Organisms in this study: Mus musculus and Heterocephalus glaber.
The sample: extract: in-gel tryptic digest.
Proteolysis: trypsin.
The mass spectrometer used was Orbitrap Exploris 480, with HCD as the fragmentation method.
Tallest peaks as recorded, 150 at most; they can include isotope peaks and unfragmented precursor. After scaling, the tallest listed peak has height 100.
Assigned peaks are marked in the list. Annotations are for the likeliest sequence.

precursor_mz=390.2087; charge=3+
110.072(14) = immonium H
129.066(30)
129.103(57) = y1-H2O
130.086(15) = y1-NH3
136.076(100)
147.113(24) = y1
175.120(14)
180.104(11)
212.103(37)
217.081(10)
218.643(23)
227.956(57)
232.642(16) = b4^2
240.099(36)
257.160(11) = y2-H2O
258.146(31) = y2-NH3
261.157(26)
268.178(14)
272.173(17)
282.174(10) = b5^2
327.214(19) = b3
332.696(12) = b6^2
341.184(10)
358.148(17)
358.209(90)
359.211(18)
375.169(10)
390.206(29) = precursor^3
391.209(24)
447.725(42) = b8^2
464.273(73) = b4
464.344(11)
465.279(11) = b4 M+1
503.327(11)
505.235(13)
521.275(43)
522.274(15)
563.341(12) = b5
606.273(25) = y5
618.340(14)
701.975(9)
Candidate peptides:
1) GLRHVTDDQK (prob. 99%)
Chemical formula: C48H81N17O17 | Monoisotopic mass: 1167.5996 Da | Precursor mass error: +4.0 ppm | Explained intensity: 38% | Stretches of unproven order: G1-R3